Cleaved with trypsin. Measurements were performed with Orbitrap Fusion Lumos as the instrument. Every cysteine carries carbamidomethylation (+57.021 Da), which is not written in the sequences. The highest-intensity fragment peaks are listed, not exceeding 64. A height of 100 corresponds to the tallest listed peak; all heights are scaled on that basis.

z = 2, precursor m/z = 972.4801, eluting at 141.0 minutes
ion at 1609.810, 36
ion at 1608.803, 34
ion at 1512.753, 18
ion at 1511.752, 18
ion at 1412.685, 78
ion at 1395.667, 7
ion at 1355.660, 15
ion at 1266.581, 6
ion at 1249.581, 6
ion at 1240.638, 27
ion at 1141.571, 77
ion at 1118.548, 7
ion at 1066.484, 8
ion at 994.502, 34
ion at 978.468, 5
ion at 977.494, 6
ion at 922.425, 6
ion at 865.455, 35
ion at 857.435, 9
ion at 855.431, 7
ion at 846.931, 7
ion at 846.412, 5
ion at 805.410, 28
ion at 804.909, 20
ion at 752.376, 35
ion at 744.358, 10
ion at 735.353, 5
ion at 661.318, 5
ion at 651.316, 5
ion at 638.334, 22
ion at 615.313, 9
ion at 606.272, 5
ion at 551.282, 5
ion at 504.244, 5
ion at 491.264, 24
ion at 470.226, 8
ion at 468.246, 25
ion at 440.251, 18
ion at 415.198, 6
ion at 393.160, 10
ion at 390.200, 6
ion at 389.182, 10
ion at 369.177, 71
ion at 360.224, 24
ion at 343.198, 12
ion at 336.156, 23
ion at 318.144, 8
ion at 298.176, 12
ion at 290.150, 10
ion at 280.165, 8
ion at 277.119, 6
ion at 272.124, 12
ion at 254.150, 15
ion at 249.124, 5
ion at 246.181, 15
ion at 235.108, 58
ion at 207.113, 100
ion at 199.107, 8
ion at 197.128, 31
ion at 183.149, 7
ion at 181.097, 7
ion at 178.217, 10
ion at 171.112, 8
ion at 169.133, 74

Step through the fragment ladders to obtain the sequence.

The precursor ion (m/z 972.4801, charge 2+) has a neutral mass of 1942.946 Da.

For the y series, read from the C-terminus and start from water plus a proton (19.018):
y2 246.181: +227.163 = a gap that could be K + V
y3 360.224: +114.043 = N
y4 491.264: +131.040 = M
y5 638.334: +147.070 = F
y6 752.376: +114.042 = N
y7 865.455: +113.079 = L/I
y8 994.502: +129.047 = E
y9 1141.571: +147.069 = F
y10 1240.638: +99.067 = V
y11 1355.660: +115.022 = D
y12 1412.685: +57.025 = G
y13 1511.752: +99.067 = V
y14 1608.803: +97.051 = P
Difference between MH+ and the last y ion: 335.15 = a gap, not read here

b series, N-terminal residue first, counted from a proton (1.007):
b2 235.108: +234.101 = a gap that could be A + Y, or F + S, or H + P
b3 336.156: +101.048 = T

These steps get as far as (234.101 Da)TPVGDVFELNFMN(227.163 Da), leaving the gaps open. L stands for leucine or isoleucine, which have the same mass.

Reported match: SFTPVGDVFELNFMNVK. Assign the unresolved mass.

234.101 = SF (calculated 234.100)
227.163 = VK (calculated 227.163)
Whole peptide: calculated 1942.950 Da, measured 1942.946.

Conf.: secure, 99%
Annotated peaks: 169.13 (internal-PV-CO) | 171.11 (internal-TP-CO) | 181.10 (internal-TP-H2O) | 197.13 (internal-PV) | 199.11 (internal-TP) | 207.11 (a2) | 235.11 (b2) | 246.18 (y2) | 249.12 (internal-FT) | 254.15 (internal-PVG) | 272.12 (internal-VGD) | 277.12 (internal-FE) | 280.17 (internal-TPV-H2O) | 298.18 (internal-TPV) | 318.14 (b3-H2O) | 336.16 (b3) | 343.20 (y3-NH3) | 360.22 (y3) | 369.18 (internal-PVGD) | 390.20 (internal-FEL) | 393.16 (internal-NFM) | 415.20 (b4-H2O) | 468.25 (internal-PVGDV) | 491.26 (y4) | 504.24 (internal-FELN) | 615.31 (internal-PVGDVF) | 638.33 (y5) | 735.35 (y6-NH3) | 752.38 (y6) | 804.91 (y14++) | 805.41 (y14++ M+1) | 855.43 (y15++) | 865.46 (y7) | 994.50 (y8) | 1141.57 (y9) | 1240.64 (y10) | 1355.66 (y11) | 1395.67 (y12-NH3) | 1412.69 (y12) | 1511.75 (y13) | 1512.75 (y13 M+1) | 1608.80 (y14) | 1609.81 (y14 M+1)